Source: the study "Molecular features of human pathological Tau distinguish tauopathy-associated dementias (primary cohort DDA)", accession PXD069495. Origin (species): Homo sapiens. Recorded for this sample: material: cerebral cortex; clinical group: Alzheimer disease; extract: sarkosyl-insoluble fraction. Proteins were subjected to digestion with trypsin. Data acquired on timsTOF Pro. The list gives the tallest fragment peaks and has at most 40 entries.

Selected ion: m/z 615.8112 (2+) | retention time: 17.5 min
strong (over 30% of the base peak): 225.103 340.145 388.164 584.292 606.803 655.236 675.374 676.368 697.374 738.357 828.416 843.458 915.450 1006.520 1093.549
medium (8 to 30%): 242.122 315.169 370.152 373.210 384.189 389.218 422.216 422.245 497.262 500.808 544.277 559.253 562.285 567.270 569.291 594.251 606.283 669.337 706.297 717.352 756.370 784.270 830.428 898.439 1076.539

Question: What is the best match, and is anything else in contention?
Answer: HSYPALSAEQK (0.99)

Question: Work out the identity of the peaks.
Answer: y5+ 562.285, y6+ 675.374, y8+ 843.458, y9+ 1006.520, y10+ 1093.549, b2+ 225.103, b3+ 388.164, b6+ 669.337, b7+ 756.370, y5-H2O+ 544.277, y10-NH3+ 1076.539, b3-H2O+ 370.152, b7-H2O+ 738.357, precursor-H2O++ 606.803, internal PALSAE 569.291

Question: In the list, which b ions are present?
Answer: b2, b3, b6 and b7.

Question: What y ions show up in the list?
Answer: y5, y6, y8, y9 and y10.

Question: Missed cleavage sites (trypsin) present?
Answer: Missed sites: 0.